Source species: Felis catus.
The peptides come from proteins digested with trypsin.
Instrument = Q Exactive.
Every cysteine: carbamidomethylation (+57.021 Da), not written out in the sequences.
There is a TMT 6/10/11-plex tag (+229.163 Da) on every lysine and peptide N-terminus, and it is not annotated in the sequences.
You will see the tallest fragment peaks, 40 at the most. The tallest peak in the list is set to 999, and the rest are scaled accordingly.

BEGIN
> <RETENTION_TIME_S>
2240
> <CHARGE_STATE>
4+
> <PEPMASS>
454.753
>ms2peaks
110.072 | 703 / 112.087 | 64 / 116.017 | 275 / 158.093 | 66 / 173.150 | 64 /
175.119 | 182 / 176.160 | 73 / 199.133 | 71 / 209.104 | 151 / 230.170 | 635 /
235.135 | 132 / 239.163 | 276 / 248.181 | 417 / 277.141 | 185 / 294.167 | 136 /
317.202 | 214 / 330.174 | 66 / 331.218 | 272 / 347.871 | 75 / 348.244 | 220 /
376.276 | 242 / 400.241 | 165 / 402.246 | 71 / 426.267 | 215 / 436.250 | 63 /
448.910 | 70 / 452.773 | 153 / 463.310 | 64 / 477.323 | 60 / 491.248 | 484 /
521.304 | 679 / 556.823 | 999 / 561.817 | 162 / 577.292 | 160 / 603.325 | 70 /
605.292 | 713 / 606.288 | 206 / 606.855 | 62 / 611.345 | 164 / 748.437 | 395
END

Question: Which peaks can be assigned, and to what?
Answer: 110.07 [immonium H]; 112.09 [immonium R-NH3]; 209.10 [int. AH]; 230.17 [cleaved tag]; 239.16 [y(2)²⁺]; 294.17 [int. HR]; 331.22 [b(1)]; 347.87 [y(7)³⁺]; 376.28 [y(1)]; 452.77 [y(6)²⁺]; 477.32 [y(2)]; 491.25 [b(2)]; 521.30 [y(7)²⁺]; 556.82 [y(8)²⁺]; 577.29 [a(3)]; 605.29 [b(3)]; 748.44 [y(5)]

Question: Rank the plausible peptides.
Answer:
#1 TCNVAHRPSSTK (0.99)

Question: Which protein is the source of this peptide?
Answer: IgG constant region (A0A291NHE9), residues 71 to 82.